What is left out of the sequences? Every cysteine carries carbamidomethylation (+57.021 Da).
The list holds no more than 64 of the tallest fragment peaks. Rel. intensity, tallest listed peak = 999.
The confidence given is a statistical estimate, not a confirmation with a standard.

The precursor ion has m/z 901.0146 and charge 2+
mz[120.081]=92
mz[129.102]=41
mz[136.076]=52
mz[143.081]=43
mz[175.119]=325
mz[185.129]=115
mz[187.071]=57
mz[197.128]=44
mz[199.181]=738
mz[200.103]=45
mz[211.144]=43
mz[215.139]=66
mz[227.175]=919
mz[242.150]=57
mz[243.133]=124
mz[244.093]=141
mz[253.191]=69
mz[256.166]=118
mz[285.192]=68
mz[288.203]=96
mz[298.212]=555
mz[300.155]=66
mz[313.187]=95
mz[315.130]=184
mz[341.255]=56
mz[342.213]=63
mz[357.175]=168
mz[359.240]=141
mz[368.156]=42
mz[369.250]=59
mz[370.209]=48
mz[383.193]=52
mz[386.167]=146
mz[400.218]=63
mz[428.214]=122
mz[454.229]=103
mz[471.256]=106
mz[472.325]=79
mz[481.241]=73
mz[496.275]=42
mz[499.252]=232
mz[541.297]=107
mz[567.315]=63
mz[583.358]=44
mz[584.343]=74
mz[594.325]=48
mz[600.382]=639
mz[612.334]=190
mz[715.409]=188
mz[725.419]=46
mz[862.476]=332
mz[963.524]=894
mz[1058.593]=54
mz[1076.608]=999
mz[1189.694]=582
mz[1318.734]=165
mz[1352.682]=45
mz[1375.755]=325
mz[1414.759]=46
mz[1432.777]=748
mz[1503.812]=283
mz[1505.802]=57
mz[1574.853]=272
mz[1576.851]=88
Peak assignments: {"y1": 175.119, "y2": 288.203, "y3": 359.240, "y4": 472.325, "y5": 600.382, "y6": 715.409, "y7": 862.476, "y8": 963.524, "y9": 1076.608, "y10": 1189.694, "y11": 1318.734, "y12": 1375.755, "y13": 1432.777, "y14": 1503.812, "y15": 1574.853, "b2": 227.175, "b3": 298.212, "b4": 369.250, "b7": 612.334, "b8": 725.419, "y3-NH3": 342.213, "y5-NH3": 583.358, "y9-H2O": 1058.593, "y13-H2O": 1414.759, "b7-H2O": 594.325, "a2": 199.181, "a4": 341.255, "a7": 584.343, "AA internal": 143.081, "LA internal": 185.129, "GE internal": 187.071, "LT-H2O internal": 197.128, "AAG internal": 200.103, "LT internal": 215.139, "QL internal": 242.150, "EI internal": 243.133, "DQ internal": 244.093, "LAA internal": 256.166, "GEI internal": 300.155, "QLA internal": 313.187, "AGGE internal": 315.130, "DQL internal": 357.175, "DQLA internal": 428.214, "imm F": 120.081}
Putative peptide: ILAAGGEILTFDQLALR
Reliability: 99%
Modifications: none; Theoretical neutral mass: 1800.0145 Da; Mass error: +0.1 ppm; Share of listed intensity explained: 87%; Backbone bonds with an ion: 15 of 16; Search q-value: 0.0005; Precursor neutral mass: 1800.015 Da; Residues the ladder does not order: none

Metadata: Organisms in this study: Spodoptera frugiperda and Trichoplusia ni. Sample details: strain: Sf21; material: cells; extract: tryptic peptides, high pH reversed-phase prefractionated; method: MaxQuant Andromeda peak list, HCD FTMS. Digest: trypsin. Peaks come from MaxQuant's processed lists, in which most multiply charged fragments are given as 1+.